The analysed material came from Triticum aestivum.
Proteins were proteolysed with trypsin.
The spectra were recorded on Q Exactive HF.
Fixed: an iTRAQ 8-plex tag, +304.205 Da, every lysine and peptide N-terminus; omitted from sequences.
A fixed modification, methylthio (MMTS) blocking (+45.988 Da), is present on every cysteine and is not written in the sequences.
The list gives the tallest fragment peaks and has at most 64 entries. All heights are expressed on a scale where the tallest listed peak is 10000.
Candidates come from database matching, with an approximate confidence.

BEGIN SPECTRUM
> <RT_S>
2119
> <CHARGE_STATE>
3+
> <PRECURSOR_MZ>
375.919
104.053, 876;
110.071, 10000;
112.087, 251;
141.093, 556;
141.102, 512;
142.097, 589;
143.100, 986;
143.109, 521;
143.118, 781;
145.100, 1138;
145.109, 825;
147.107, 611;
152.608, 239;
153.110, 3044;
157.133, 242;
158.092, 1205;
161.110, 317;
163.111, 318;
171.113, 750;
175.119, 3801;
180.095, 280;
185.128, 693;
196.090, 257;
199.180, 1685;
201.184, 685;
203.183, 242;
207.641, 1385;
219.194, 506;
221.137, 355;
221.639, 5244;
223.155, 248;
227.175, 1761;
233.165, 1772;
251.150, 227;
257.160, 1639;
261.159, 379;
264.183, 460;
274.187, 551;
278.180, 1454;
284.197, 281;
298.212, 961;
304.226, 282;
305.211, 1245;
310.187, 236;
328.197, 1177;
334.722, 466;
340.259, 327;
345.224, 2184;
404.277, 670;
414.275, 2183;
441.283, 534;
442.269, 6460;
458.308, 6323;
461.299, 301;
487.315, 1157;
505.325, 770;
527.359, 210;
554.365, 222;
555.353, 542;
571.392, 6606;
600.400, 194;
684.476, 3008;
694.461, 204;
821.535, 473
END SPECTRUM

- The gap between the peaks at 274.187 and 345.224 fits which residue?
  Difference 71.037, in line with alanine (A) (residue mass 71.037).

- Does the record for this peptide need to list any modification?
  None to report.

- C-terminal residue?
  Arginine (R).

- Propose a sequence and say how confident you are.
  HLLLAVR
Posterior probability: 99%

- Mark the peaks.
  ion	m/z
imm H	110.07
imm R-17	112.09
AV-28 internal	143.12
LA-28 internal	157.13
y1-17	158.09
AV internal	171.11
y1	175.12
LA internal	185.13
LL-28 internal	199.18
b1(2+)	221.64
LL internal	227.18
y2-17	257.16
y2	274.19
b2(2+)	278.18
LAV internal	284.20
LLA internal	298.21
whole tag	305.21
y3-17	328.20
b3(2+)	334.72
LLL internal	340.26
y3	345.22
a1	414.28
y4-17	441.28
b1	442.27
y4	458.31
a2	527.36
y5-17	554.37
b2	555.35
y5	571.39
y6	684.48

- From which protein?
  Histone H2A.1 (H2A-9, P02275), residues 80 to 86; the same sequence is also encoded elsewhere (other genes: 65).

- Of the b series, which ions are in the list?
  b1, b2 and b3.

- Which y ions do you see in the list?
  y1, y2, y3, y4, y5 and y6.

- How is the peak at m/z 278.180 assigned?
  mz=278.180; ion=b2(2+); description=the first 2 residues (HL), charge 2+